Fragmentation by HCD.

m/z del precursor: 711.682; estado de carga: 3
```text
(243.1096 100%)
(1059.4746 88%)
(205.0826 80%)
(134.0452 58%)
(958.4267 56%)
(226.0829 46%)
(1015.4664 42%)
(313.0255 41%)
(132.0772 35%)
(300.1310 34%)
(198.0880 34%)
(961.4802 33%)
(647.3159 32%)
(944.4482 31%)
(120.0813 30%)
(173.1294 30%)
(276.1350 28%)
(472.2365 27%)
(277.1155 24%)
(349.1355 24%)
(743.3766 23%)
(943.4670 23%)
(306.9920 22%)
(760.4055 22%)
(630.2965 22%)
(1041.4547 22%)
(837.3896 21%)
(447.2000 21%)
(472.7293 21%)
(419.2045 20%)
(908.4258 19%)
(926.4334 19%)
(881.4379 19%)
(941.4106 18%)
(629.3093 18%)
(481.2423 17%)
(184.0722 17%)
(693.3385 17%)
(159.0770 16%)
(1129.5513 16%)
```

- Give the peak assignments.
  134.05 is y1; 205.08 is y2; 349.14 is y4; 958.43 is y10; 1059.47 is y11; 630.30 is y13^2; 243.11 is b2; 300.13 is b3; 447.20 is b4; 647.32 is b6; 760.41 is b7; 961.48 is b9; 1041.45 is y11-18; 226.08 is b2-17; 629.31 is b6-18; 743.38 is b7-17; 943.47 is b9-18; 944.45 is b9-17; 419.20 is a4; 159.08 is internal-TG; 120.08 is immonium F

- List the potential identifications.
  NQGFSLLNSLTGTNHSIGSAD [0.99]

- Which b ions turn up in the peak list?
  b2, b3, b4, b6, b7 and b9.

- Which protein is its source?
  Alpha- and gamma-adaptin-binding protein p34 (AAGAB, Q6PD74), residues 181 to 201.

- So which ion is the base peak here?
  m/z: 243.1096 | Ion: b2 | Description: the first 2 residues (NQ), charge 1+

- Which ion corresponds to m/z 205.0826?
  m/z 205.0826 is assigned as y2, that is, the last 2 residues (AD), charge 1+.